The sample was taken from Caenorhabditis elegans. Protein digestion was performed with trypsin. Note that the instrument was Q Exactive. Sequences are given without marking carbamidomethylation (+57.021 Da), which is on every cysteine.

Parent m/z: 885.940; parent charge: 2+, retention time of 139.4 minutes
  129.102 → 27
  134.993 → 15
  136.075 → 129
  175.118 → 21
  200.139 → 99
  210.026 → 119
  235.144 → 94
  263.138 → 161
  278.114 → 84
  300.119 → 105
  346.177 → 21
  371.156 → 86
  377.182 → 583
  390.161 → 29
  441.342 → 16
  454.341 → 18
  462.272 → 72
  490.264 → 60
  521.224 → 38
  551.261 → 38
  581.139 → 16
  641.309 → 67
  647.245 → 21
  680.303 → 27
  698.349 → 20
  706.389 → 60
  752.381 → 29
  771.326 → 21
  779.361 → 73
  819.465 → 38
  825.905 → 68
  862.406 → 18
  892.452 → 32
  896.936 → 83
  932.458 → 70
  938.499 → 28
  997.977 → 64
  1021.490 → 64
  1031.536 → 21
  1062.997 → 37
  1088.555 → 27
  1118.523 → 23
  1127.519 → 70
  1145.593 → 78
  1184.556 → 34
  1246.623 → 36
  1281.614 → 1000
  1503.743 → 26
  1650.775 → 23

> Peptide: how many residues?
15 amino acid residues.

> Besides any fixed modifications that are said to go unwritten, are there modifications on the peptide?
No, none to report.

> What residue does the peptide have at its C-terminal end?
That is arginine (R).

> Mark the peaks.
175.118,y1 +R
551.261,y5
680.303,y6 +E
779.361,y7 +V
892.452,y8 +I
1021.490,y9 +E
1184.556,y10 +Y
1281.614,y11 +P
641.309,y11(2+)
263.138,b2 +VY
377.182,b3 +N
490.264,b4 +I
862.406,b7-17
235.144,a2
462.272,a4
278.114,internal YN
136.075,imm(Y)

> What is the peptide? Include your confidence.
VYNIPYEIVESSMAR 0.99